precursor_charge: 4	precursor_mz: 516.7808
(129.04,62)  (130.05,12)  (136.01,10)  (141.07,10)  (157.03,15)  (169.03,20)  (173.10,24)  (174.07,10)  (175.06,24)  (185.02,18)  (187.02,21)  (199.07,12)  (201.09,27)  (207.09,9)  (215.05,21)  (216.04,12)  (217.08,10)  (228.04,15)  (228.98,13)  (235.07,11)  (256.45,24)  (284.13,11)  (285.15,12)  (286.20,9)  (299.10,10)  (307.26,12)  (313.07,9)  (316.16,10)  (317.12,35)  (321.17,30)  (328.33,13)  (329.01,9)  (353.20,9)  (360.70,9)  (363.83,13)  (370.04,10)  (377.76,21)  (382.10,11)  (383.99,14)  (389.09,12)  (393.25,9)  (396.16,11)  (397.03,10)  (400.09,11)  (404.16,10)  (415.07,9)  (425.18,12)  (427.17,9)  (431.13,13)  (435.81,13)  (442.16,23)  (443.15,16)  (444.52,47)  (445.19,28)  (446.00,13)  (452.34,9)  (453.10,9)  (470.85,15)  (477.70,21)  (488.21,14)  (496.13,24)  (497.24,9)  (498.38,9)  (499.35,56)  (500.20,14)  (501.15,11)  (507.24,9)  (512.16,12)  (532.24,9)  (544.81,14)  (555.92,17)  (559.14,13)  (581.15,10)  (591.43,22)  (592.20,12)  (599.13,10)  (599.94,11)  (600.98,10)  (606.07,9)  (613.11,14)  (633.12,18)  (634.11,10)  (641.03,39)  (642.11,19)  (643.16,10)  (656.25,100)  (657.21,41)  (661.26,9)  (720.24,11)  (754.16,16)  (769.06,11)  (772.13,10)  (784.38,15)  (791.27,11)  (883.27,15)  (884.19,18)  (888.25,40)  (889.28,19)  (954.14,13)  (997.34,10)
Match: HSHAGELEALGGVKPAVLTR and a sodium ion in place of a proton (+21.982 Da), position not fixed by the fragments (prob. 90%)
Protein match: Band 3 anion transport protein (SLC4A1, P02730); Protein's organism: Homo sapiens
Annotation:
175.06,y1
321.17,b6^2+
377.76,b7^2+
389.09,y3
415.07,b4-H2O
488.21,y4
499.35,y10^2+
555.92,y11^2+
559.14,y5
591.43,y12^2+ or b12^2+
641.03,b6 or b13^2+
656.25,y6
657.21,y6 iso1
754.16,b7
784.38,y7
883.27,b8 or y8
954.14,b9

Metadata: Sample: Homo sapiens. Sample conditions: run type: fraction series; material: subcutaneous adipose tissue; fraction: gel slice 1. The sample was digested using trypsin. Instrument: Orbitrap Fusion Lumos. Fragments were measured at unit resolution, so match them within 0.5 m/z.